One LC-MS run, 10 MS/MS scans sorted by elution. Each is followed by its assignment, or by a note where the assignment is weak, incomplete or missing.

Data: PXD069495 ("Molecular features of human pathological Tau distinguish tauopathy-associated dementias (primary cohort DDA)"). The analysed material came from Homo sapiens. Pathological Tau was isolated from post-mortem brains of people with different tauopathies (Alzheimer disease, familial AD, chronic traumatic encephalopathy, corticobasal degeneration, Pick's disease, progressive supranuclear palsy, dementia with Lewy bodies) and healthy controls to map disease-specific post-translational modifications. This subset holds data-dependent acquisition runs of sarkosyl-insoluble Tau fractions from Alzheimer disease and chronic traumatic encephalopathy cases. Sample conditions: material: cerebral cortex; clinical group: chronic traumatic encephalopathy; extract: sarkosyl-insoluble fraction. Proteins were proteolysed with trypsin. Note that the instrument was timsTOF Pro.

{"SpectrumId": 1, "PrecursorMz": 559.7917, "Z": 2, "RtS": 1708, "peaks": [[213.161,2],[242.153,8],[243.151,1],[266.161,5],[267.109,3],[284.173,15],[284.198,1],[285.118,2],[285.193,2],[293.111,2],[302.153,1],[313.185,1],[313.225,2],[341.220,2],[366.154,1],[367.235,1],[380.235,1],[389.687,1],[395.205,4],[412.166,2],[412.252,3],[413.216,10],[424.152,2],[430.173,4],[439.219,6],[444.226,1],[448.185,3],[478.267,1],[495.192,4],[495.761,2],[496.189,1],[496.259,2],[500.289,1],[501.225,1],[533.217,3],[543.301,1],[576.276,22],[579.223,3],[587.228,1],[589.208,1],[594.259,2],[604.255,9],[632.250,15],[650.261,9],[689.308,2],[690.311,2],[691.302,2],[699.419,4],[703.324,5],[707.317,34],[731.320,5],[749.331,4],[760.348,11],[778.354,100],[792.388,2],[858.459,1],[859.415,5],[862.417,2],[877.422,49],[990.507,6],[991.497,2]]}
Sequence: GALVAMYEHK (0.99)
Peak assignments: 284.17 (y2); 413.22 (y3); 576.28 (y4); 707.32 (y5); 778.35 (y6); 389.69 (y6++); 877.42 (y7); 439.22 (y7++); 990.51 (y8); 495.76 (y8++); 242.15 (b3); 341.22 (b4); 412.25 (b5); 543.30 (b6); 266.16 (y2-H2O); 395.21 (y3-H2O); 689.31 (y5-H2O); 760.35 (y6-H2O); 859.42 (y7-H2O); 313.23 (a4); 213.16 (internal LV); 267.11 (internal EH); 284.20 (internal ALV); 302.15 (internal VAM); 412.17 (internal YEH-H2O); 430.17 (internal YEH); 495.19 (internal AMYE); 496.26 (y8++ isotope)

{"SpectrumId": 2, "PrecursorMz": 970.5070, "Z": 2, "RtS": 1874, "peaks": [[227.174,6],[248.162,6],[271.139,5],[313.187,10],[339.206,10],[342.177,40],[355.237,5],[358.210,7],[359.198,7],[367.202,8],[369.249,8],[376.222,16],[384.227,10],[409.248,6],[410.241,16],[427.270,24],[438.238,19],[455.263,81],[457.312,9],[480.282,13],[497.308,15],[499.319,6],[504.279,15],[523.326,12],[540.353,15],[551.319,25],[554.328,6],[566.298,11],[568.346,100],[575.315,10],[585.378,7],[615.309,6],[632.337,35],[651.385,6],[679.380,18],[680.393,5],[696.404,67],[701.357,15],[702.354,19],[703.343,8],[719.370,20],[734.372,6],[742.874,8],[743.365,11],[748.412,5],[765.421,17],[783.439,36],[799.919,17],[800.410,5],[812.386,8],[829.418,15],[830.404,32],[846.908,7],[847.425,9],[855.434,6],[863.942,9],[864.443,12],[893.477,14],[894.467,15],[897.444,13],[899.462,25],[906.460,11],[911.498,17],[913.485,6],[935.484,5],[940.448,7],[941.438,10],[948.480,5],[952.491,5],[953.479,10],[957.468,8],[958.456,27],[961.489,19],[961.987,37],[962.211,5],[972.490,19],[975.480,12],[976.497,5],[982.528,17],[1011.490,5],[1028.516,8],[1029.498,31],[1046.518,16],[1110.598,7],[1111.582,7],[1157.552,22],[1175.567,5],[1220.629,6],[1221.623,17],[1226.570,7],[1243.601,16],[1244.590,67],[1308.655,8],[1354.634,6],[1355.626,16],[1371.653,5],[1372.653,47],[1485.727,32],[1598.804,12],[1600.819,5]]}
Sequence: AAAQLLQSQAQ[Ammonia-loss]QSGAQQTK (0.45); AAAQLLQSQAQQ[Ammonia-loss]SGAQQTK (0.25); something else (0.30)
These differ only in where the modification sits.
Peak assignments, assuming the first: 248.16 (y2); 376.22 (y3); 504.28 (y4); 575.32 (y5); 632.34 (y6); 719.37 (y7); 847.43 (y8); 958.46 (y9); 1029.50 (y10); 1157.55 (y11); 1244.59 (y12); 1372.65 (y13); 1485.73 (y14); 743.37 (y14++); 1598.80 (y15); 799.92 (y15++); 863.94 (y16++); 899.46 (y17++); 342.18 (b4); 455.26 (b5); 568.35 (b6); 696.40 (b7); 783.44 (b8); 911.50 (b9); 982.53 (b10); 1221.62 (b12); 1308.66 (b13); 358.21 (y3-H2O); 359.20 (y3-NH3); 615.31 (y6-NH3); 701.36 (y7-H2O); 829.42 (y8-H2O); 830.40 (y8-NH3); 940.45 (y9-H2O); 941.44 (y9-NH3); 1011.49 (y10-H2O); 1226.57 (y12-H2O); 1354.63 (y13-H2O); 1355.63 (y13-NH3); 734.37 (y14-H2O++); 855.43 (y16-NH3++); 438.24 (b5-NH3); 551.32 (b6-NH3); 679.38 (b7-NH3); 765.42 (b8-H2O); 893.48 (b9-H2O); 894.47 (b9-NH3); 427.27 (a5); 540.35 (a6); 961.49 (parent-H2O++); 961.99 (parent-NH3++); 227.17 (internal LL); 271.14 (internal AAQ); 313.19 (internal AQL); 355.24 (internal QLL); 384.23 (internal AAQL); 864.44 (y16++ isotope)

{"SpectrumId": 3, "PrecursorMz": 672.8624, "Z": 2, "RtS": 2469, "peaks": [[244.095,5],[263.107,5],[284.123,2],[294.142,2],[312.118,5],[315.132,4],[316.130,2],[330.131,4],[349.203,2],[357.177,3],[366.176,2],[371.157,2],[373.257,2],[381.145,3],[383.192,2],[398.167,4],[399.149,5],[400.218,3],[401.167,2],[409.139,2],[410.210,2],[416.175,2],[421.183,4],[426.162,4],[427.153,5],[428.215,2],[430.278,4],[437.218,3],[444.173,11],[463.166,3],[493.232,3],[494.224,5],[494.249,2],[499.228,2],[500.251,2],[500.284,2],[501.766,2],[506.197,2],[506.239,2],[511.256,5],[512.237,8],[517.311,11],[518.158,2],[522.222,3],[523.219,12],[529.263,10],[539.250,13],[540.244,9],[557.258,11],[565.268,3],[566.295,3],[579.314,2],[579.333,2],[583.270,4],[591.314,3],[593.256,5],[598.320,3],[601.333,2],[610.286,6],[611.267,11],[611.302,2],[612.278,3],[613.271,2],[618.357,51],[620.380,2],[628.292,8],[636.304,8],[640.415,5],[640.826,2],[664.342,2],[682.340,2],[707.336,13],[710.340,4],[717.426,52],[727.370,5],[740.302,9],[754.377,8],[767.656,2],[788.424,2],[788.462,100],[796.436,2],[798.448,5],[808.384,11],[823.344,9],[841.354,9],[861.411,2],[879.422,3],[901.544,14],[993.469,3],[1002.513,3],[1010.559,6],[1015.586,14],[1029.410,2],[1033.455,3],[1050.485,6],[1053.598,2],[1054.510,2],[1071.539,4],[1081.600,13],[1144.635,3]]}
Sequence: EAENIAVTSGVVR (0.99)
Peak assignments: 373.26 (y3); 430.28 (y4); 517.31 (y5); 618.36 (y6); 717.43 (y7); 788.46 (y8); 901.54 (y9); 1015.59 (y10); 1144.64 (y11); 330.13 (b3); 444.17 (b4); 557.26 (b5); 628.29 (b6); 727.37 (b7); 1071.54 (b11); 500.28 (y5-NH3); 601.33 (y6-NH3); 312.12 (b3-H2O); 426.16 (b4-H2O); 539.25 (b5-H2O); 610.29 (b6-H2O); 611.27 (b6-NH3); 710.34 (b7-NH3); 1054.51 (b11-NH3); 529.26 (a5); 664.34 (parent-NH3++); 244.10 (internal EN); 315.13 (internal AEN); 357.18 (internal ENI); 428.22 (internal AENI)

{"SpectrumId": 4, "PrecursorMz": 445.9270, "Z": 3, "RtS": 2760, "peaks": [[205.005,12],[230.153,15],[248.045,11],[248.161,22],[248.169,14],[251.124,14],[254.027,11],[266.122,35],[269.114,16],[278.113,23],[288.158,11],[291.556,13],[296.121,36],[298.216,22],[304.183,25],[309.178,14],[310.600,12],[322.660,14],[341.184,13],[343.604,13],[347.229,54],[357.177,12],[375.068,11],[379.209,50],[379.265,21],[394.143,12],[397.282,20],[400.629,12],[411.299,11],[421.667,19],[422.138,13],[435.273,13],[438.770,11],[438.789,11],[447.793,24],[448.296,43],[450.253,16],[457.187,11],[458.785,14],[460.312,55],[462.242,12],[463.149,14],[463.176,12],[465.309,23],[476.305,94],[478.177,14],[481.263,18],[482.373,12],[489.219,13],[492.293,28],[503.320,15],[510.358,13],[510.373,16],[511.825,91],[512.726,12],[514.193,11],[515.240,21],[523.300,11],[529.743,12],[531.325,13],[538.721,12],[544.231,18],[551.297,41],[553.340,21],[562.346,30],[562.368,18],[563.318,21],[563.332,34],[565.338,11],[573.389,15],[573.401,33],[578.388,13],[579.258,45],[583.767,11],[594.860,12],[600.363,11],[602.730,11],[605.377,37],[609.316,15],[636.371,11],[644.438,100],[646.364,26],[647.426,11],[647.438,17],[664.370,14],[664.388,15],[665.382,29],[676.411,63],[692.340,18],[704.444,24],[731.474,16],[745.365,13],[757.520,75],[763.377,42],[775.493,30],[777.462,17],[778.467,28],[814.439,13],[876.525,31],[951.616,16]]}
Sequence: [Glu->pyro-Glu]-ETTAGHLALLVTK (0.70); something else (0.30)
Peak assignments: 248.16 (y2); 347.23 (y3); 460.31 (y4); 573.40 (y5); 644.44 (y6); 757.52 (y7); 379.27 (y7++); 447.79 (y8++); 951.62 (y9); 476.31 (y9++); 511.83 (y10++); 562.35 (y11++); 579.26 (b6); 692.34 (b7); 763.38 (b8); 230.15 (y2-H2O); 438.79 (y8-H2O++); 553.34 (y11-H2O++); 296.12 (b3-H2O); 745.37 (b8-H2O); 298.22 (internal LAL); 379.21 (internal AGHL); 397.28 (internal ALLV); 411.30 (internal LALL); 435.27 (internal HLAL)

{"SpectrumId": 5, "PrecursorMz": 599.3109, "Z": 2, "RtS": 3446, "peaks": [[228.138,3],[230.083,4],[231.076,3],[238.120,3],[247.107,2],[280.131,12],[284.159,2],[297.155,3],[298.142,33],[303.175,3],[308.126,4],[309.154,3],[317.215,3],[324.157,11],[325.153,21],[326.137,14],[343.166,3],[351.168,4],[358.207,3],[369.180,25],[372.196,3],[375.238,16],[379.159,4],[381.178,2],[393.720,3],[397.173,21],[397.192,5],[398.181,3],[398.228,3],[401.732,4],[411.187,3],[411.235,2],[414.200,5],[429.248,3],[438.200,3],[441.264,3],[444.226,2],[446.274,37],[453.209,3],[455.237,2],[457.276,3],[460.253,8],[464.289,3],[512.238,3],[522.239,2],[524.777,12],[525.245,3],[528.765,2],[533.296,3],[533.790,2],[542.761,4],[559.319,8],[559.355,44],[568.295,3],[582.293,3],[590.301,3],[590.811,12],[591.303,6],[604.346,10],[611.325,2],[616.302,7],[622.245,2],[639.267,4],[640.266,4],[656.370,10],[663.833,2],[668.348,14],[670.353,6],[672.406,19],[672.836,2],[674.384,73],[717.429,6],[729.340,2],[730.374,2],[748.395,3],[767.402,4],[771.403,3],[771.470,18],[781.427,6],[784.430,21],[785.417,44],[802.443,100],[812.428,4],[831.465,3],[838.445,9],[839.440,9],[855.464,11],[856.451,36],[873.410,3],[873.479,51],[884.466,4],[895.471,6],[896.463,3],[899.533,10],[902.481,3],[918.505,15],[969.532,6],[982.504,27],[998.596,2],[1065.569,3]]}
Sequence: D[Dehydrated]NLAQDLATVR (0.65); something else (0.35)
Peak assignments: 375.24 (y3); 446.27 (y4); 559.36 (y5); 674.38 (y6); 802.44 (y7); 401.73 (y7++); 873.48 (y8); 325.15 (b3); 639.27 (b6); 358.21 (y3-NH3); 429.25 (y4-NH3); 656.37 (y6-H2O); 784.43 (y7-H2O); 785.42 (y7-NH3); 855.46 (y8-H2O); 856.45 (y8-NH3); 969.53 (y9-NH3); 308.13 (b3-NH3); 379.16 (b4-NH3); 622.25 (b6-NH3); 297.16 (a3); 590.30 (parent-H2O++); 590.81 (parent-NH3++)

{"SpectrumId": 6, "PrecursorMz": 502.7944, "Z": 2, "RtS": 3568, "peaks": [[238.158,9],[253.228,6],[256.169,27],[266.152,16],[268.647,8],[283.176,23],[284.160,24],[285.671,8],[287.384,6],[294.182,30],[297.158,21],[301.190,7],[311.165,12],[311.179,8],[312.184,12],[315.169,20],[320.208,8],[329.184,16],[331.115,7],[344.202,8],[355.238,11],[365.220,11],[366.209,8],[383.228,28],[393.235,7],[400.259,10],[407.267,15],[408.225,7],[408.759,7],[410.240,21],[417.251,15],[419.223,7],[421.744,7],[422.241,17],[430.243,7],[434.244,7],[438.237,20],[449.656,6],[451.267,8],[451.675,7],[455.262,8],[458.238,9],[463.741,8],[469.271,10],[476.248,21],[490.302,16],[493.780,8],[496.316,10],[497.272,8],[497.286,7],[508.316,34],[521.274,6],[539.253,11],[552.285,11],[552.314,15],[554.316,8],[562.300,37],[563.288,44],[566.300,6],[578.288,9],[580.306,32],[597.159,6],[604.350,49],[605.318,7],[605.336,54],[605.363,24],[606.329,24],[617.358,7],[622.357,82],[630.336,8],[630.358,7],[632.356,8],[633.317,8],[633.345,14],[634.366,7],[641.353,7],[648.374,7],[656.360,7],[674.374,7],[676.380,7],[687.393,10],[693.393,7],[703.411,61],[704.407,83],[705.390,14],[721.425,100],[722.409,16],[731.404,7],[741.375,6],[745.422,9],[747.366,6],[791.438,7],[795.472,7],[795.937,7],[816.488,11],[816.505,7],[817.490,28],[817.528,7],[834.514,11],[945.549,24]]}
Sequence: ST[Dehydrated]LVNTLFK (0.50); S[Dehydrated]TLVNTLFK (0.40)
These differ only in where the modification sits.
Peak assignments, assuming the first: 294.18 (y2); 407.27 (y3); 508.32 (y4); 622.36 (y5); 721.43 (y6); 834.51 (y7); 284.16 (b3); 383.23 (b4); 497.27 (b5); 490.30 (y4-H2O); 604.35 (y5-H2O); 605.34 (y5-NH3); 703.41 (y6-H2O); 704.41 (y6-NH3); 816.51 (y7-H2O); 817.49 (y7-NH3); 408.76 (y7-H2O++); 266.15 (b3-H2O); 365.22 (b4-H2O); 580.31 (b6-H2O); 693.39 (b7-H2O); 256.17 (a3); 493.78 (parent-H2O++); 297.16 (internal VNT-H2O); 315.17 (internal VNT); 329.18 (internal NTL); 410.24 (internal T[Dehydrated]LVN); 476.25 (internal NTLF)

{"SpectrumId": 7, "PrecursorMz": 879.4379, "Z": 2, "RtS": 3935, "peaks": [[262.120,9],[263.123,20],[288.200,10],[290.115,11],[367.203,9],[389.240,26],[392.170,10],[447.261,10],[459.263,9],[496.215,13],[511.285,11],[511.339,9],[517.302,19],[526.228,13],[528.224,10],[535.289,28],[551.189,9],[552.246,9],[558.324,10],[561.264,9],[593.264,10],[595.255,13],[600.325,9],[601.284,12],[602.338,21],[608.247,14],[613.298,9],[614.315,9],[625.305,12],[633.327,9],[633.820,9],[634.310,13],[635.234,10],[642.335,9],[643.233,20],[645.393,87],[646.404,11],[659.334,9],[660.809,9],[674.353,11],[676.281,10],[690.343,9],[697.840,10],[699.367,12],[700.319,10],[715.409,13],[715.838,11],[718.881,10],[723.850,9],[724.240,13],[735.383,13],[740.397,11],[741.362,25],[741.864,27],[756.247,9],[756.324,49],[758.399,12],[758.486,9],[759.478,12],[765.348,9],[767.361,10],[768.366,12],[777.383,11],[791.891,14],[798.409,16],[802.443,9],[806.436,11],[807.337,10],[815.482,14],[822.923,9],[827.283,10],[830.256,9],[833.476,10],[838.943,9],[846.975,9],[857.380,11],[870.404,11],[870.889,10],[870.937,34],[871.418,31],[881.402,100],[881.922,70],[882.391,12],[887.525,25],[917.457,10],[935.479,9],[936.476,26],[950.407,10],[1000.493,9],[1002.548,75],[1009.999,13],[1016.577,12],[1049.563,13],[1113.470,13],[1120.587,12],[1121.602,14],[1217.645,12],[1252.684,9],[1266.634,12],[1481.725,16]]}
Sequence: YISQC[Trioxidation]IDEIKQELK (0.85); something else (0.15)
Peak assignments: 389.24 (y3); 517.30 (y4); 645.39 (y5); 758.49 (y6); 887.53 (y7); 1002.55 (y8); 558.32 (y9++); 1266.63 (y10); 633.82 (y10++); 697.84 (y11++); 1481.73 (y12); 741.36 (y12++); 643.23 (b5); 756.32 (b6); 1113.47 (b9); 625.31 (y10-NH3++); 870.94 (parent-NH3++); 741.86 (y12++ isotope)

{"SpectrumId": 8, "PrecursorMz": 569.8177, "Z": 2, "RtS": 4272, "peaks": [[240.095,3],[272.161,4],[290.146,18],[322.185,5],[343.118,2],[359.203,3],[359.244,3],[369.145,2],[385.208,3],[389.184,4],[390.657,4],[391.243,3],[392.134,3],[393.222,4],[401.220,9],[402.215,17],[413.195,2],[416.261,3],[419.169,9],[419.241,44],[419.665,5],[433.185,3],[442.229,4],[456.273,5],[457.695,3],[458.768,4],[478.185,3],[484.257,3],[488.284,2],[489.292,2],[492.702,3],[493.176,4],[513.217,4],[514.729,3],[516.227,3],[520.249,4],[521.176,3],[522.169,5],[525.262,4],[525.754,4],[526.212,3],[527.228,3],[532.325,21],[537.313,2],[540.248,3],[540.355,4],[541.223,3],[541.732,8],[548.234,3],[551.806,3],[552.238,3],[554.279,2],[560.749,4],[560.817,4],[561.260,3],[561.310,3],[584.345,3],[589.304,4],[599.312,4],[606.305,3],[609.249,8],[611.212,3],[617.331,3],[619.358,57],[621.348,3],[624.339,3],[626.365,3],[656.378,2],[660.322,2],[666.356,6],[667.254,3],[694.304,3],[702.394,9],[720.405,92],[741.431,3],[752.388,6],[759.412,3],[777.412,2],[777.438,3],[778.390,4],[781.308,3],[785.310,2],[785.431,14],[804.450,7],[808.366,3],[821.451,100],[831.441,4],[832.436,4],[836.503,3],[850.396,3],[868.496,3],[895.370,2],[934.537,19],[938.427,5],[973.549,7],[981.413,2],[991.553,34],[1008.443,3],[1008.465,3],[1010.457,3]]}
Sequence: FGLTTSIPFR (0.99)
Peak assignments: 322.19 (y2); 419.24 (y3); 532.33 (y4); 619.36 (y5); 821.45 (y7); 934.54 (y8); 991.55 (y9); 402.22 (y3-NH3); 458.77 (y8-H2O++); 973.55 (y9-H2O); 401.22 (b4-H2O); 589.30 (b6-H2O); 560.82 (parent-H2O++); 561.31 (parent-NH3++); 272.16 (internal GLT)

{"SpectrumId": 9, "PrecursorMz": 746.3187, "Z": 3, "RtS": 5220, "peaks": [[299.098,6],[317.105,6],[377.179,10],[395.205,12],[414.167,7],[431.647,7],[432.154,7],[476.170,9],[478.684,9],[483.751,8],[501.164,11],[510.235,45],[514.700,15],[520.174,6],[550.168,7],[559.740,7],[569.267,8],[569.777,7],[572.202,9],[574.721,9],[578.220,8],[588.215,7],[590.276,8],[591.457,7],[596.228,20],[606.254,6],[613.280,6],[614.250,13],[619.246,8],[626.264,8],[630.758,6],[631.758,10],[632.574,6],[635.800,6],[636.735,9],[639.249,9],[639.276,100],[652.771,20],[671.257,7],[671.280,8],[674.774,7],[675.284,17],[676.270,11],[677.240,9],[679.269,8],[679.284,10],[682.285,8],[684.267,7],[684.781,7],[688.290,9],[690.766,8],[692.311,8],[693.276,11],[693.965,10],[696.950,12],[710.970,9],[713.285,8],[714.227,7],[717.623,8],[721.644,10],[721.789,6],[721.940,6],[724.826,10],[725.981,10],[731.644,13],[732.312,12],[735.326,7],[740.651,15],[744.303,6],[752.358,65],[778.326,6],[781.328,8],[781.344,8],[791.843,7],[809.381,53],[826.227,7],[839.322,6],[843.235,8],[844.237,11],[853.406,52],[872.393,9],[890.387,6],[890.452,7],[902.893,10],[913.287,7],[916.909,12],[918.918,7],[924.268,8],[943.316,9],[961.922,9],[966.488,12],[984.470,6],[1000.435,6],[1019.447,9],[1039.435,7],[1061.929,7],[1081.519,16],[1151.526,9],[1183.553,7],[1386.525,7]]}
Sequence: GGSDSDASLVITDLTLEDYGR with an iron(III) ion in place of three protons (+52.911 Da) (unlocalised) (0.40); something else (0.60)
Peak assignments: 395.21 (y3); 510.24 (y4); 639.28 (y5); 752.36 (y6); 853.41 (y7); 966.49 (y8); 483.75 (y8++); 674.77 (y11++); 317.11 (b4); 677.24 (b8); 735.33 (y6-NH3); 299.10 (b4-H2O); 501.16 (b6-H2O); 572.20 (b7-H2O); 984.47 (b11-H2O); 740.65 (parent-NH3+++)

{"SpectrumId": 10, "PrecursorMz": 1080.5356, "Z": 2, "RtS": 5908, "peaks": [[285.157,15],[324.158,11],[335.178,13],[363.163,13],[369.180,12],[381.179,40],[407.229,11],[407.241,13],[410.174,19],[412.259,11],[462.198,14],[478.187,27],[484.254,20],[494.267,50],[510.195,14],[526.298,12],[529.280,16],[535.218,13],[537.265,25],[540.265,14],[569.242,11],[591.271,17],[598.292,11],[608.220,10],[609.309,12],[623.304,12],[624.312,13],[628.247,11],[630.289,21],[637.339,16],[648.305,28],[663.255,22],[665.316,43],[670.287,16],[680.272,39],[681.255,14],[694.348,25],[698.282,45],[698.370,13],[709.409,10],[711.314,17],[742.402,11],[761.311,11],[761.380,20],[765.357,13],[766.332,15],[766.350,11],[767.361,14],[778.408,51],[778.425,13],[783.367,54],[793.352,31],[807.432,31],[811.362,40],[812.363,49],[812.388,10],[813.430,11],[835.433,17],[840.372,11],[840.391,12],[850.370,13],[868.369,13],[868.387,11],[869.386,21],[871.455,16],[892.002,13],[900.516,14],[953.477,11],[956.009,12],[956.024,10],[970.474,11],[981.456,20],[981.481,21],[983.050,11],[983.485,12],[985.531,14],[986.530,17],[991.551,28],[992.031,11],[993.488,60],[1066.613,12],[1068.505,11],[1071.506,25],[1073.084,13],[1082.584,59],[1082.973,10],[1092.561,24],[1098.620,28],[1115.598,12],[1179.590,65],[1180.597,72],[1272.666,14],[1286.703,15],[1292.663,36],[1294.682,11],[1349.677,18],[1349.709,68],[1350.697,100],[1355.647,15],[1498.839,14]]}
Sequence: GYTSW[Dioxidation]AIGLSVADLAESIM[Oxidation]K (0.85); something else (0.15)
Peak assignments: 407.23 (y3); 494.27 (y4); 623.30 (y5); 694.35 (y6); 807.43 (y7); 993.49 (y9); 1092.56 (y10); 1179.59 (y11); 1292.66 (y12); 1349.71 (y13); 970.47 (y18++); 698.28 (b6); 811.36 (b7); 868.39 (b8); 981.46 (b9); 1068.51 (b10); 1115.60 (y11-CH4SO); 680.27 (b6-H2O); 793.35 (b7-H2O); 850.37 (b8-H2O); 670.29 (a6); 783.37 (a7); 840.39 (a8); 953.48 (a9); 1071.51 (parent-H2O++); 1180.60 (y11 isotope)